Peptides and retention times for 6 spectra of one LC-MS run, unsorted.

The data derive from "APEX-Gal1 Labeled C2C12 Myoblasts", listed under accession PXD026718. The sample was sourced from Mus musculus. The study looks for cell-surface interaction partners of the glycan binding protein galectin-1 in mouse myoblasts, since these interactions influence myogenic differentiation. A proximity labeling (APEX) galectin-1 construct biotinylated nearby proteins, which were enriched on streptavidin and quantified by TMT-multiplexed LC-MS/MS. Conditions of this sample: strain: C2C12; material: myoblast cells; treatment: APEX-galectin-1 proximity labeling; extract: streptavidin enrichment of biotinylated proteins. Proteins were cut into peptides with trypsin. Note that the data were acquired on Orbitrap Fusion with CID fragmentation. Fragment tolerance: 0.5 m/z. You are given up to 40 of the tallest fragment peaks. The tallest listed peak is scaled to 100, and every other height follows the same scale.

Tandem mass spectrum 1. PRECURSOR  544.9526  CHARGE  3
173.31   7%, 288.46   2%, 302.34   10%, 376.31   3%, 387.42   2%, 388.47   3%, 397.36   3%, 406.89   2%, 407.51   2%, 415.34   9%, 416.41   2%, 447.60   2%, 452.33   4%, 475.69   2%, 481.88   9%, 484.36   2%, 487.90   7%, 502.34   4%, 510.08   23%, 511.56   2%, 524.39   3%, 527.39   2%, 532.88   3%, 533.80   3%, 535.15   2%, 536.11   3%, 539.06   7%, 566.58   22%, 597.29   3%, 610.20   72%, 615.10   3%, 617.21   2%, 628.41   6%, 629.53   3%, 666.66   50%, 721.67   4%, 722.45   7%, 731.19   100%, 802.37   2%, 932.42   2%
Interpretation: TAELSLDQFHDK[TMT6plex]
Posterior probability: 0.99
Peak annotations:
173.31   7% (b2), 288.46   2% (none), 302.34   10% (b3), 376.31   3% (y1), 387.42   2% (none), 388.47   3% (y4++), 397.36   3% (b4-H2O), 406.89   2% (none), 407.51   2% (none), 415.34   9% (b4), 416.41   2% (b4 iso1), 447.60   2% (none), 452.33   4% (y5++), 475.69   2% (none), 481.88   9% (y10-H2O+++), 484.36   2% (b5-H2O), 487.90   7% (none), 502.34   4% (b5), 510.08   23% (y6++), 511.56   2% (none), 524.39   3% (none), 527.39   2% (none), 532.88   3% (none), 533.80   3% (none), 535.15   2% (none), 536.11   3% (none), 539.06   7% (none), 566.58   22% (y7++), 597.29   3% (none), 610.20   72% (y8++), 615.10   3% (none), 617.21   2% (none), 628.41   6% (y3), 629.53   3% (none), 666.66   50% (y9++), 721.67   4% (none), 722.45   7% (none), 731.19   100% (y10++), 802.37   2% (none), 932.42   2% (none)
Recorded at 91.5 min

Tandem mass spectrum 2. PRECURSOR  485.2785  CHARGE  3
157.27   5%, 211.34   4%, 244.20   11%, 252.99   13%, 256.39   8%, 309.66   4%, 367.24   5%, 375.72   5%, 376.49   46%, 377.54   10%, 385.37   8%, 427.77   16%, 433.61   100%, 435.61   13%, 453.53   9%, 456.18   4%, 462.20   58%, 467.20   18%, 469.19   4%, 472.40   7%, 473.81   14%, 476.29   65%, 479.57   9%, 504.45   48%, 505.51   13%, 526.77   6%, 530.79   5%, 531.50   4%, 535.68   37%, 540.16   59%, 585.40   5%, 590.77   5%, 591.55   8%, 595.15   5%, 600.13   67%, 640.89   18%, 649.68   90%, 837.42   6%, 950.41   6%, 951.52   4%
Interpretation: GVVEVTHDLQK[TMT6plex]
Posterior probability: 0.99
Peak annotations:
157.27   5% (b2), 211.34   4% (none), 244.20   11% (none), 252.99   13% (y2++), 256.39   8% (b3), 309.66   4% (none), 367.24   5% (none), 375.72   5% (none), 376.49   46% (y1), 377.54   10% (y1 iso1), 385.37   8% (b4), 427.77   16% (none), 433.61   100% (y9+++), 435.61   13% (y5++), 453.53   9% (none), 456.18   4% (none), 462.20   58% (none), 467.20   18% (none), 469.19   4% (none), 472.40   7% (none), 473.81   14% (none), 476.29   65% (none), 479.57   9% (p-H2O+++), 504.45   48% (y2), 505.51   13% (y2 iso1), 526.77   6% (none), 530.79   5% (none), 531.50   4% (none), 535.68   37% (y7++), 540.16   59% (b10++), 585.40   5% (b6), 590.77   5% (none), 591.55   8% (none), 595.15   5% (none), 600.13   67% (y8++), 640.89   18% (none), 649.68   90% (y9++), 837.42   6% (b8), 950.41   6% (none), 951.52   4% (none)
Recorded at 74.8 min

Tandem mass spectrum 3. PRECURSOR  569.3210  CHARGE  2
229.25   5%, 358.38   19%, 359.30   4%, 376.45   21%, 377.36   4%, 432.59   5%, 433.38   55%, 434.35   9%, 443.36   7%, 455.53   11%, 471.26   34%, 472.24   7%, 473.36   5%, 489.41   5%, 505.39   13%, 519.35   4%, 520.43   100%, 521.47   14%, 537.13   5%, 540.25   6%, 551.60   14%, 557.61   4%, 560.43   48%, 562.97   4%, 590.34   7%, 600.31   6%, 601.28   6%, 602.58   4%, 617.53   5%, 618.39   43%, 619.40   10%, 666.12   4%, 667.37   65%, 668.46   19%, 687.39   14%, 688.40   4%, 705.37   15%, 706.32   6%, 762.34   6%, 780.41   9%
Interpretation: IDELFSGK[TMT6plex]
Posterior probability: 0.99
Peak annotations:
229.25   5% (b2), 358.38   19% (b3 or y1-H2O), 359.30   4% (none), 376.45   21% (y1), 377.36   4% (y1 iso1), 432.59   5% (none), 433.38   55% (y2), 434.35   9% (y2 iso1), 443.36   7% (a4), 455.53   11% (y6++), 471.26   34% (b4), 472.24   7% (b4 iso1), 473.36   5% (none), 489.41   5% (none), 505.39   13% (none), 519.35   4% (none), 520.43   100% (y3), 521.47   14% (y3 iso1), 537.13   5% (none), 540.25   6% (none), 551.60   14% (none), 557.61   4% (none), 560.43   48% (p-H2O++), 562.97   4% (none), 590.34   7% (a5), 600.31   6% (b5-H2O), 601.28   6% (none), 602.58   4% (none), 617.53   5% (none), 618.39   43% (b5), 619.40   10% (b5 iso1), 666.12   4% (none), 667.37   65% (y4), 668.46   19% (y4 iso1), 687.39   14% (b6-H2O), 688.40   4% (b6-H2O iso1), 705.37   15% (b6), 706.32   6% (b6 iso1), 762.34   6% (b7), 780.41   9% (y5)
Recorded at 96.8 min

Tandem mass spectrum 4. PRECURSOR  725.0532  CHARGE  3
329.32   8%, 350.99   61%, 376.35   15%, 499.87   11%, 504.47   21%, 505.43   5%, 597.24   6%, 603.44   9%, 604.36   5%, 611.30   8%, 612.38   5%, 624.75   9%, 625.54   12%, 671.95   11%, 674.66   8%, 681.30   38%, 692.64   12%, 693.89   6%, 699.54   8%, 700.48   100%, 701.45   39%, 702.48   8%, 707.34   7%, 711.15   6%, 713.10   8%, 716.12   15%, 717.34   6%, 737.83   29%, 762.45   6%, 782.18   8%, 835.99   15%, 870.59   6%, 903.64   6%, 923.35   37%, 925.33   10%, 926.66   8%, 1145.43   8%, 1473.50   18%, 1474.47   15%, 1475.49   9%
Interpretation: EAQPGQSQVSYQGLPVQK[TMT6plex]
Posterior probability: 0.99
Peak annotations:
329.32   8% (b3), 350.99   61% (y4++), 376.35   15% (y1), 499.87   11% (y7++), 504.47   21% (y2), 505.43   5% (y2 iso1), 597.24   6% (none), 603.44   9% (y3), 604.36   5% (none), 611.30   8% (b6), 612.38   5% (none), 624.75   9% (y9++), 625.54   12% (none), 671.95   11% (b13-H2O++), 674.66   8% (y10++), 681.30   38% (b13++ or b7-NH3), 692.64   12% (none), 693.89   6% (none), 699.54   8% (none), 700.48   100% (y4), 701.45   39% (y4 iso1), 702.48   8% (none), 707.34   7% (none), 711.15   6% (none), 713.10   8% (none), 716.12   15% (none), 717.34   6% (none), 737.83   29% (b14++), 762.45   6% (none), 782.18   8% (y12++), 835.99   15% (none), 870.59   6% (y6), 903.64   6% (none), 923.35   37% (y15++), 925.33   10% (b9), 926.66   8% (none), 1145.43   8% (none), 1473.50   18% (b14), 1474.47   15% (b14 iso1), 1475.49   9% (none)
Recorded at 96.6 min

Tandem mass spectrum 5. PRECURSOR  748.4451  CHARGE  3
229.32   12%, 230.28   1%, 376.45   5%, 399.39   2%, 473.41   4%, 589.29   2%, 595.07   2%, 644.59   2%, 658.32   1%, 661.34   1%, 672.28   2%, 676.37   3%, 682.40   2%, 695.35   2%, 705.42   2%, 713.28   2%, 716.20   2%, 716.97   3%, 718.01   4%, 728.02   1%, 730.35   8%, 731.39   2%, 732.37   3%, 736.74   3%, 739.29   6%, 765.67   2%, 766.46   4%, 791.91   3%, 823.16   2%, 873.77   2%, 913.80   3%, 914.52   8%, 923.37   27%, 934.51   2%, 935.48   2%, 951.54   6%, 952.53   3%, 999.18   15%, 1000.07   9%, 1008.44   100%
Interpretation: IAYSLLGLK[TMT6plex]DQVNTVGIPI
Posterior probability: 0.99
Peak annotations:
229.32   12% (y2), 230.28   1% (none), 376.45   5% (none), 399.39   2% (none), 473.41   4% (none), 589.29   2% (none), 595.07   2% (b9++), 644.59   2% (none), 658.32   1% (none), 661.34   1% (none), 672.28   2% (none), 676.37   3% (none), 682.40   2% (none), 695.35   2% (none), 705.42   2% (none), 713.28   2% (y7), 716.20   2% (none), 716.97   3% (none), 718.01   4% (none), 728.02   1% (none), 730.35   8% (none), 731.39   2% (none), 732.37   3% (none), 736.74   3% (none), 739.29   6% (none), 765.67   2% (none), 766.46   4% (none), 791.91   3% (y13++), 823.16   2% (none), 873.77   2% (b14++), 913.80   3% (none), 914.52   8% (none), 923.37   27% (b15++), 934.51   2% (none), 935.48   2% (none), 951.54   6% (b16++), 952.53   3% (none), 999.18   15% (b17-H2O++), 1000.07   9% (none), 1008.44   100% (b17++)
Recorded at 169.7 min

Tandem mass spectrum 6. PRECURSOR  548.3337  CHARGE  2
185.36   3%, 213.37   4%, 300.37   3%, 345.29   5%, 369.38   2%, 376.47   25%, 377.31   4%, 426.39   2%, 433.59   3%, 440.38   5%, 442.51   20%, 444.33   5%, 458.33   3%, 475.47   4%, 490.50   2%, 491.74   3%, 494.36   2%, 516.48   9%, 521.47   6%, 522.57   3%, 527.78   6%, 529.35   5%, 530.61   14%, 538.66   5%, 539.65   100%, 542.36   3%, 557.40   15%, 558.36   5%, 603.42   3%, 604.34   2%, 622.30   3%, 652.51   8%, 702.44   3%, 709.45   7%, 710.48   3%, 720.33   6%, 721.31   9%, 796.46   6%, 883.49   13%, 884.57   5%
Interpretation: LVSSGIYK[TMT6plex]
Posterior probability: 0.99
Peak annotations:
185.36   3% (a2), 213.37   4% (b2), 300.37   3% (b3), 345.29   5% (none), 369.38   2% (b4-H2O), 376.47   25% (y1), 377.31   4% (y1 iso1), 426.39   2% (b5-H2O), 433.59   3% (none), 440.38   5% (none), 442.51   20% (y6++), 444.33   5% (b5), 458.33   3% (none), 475.47   4% (none), 490.50   2% (none), 491.74   3% (none), 494.36   2% (none), 516.48   9% (none), 521.47   6% (y2-H2O), 522.57   3% (none), 527.78   6% (none), 529.35   5% (none), 530.61   14% (none), 538.66   5% (none), 539.65   100% (p-H2O++), 542.36   3% (none), 557.40   15% (b6), 558.36   5% (b6 iso1), 603.42   3% (none), 604.34   2% (none), 622.30   3% (none), 652.51   8% (y3), 702.44   3% (b7-H2O), 709.45   7% (y4), 710.48   3% (y4 iso1), 720.33   6% (b7), 721.31   9% (none), 796.46   6% (y5), 883.49   13% (y6), 884.57   5% (y6 iso1)
Recorded at 73.5 min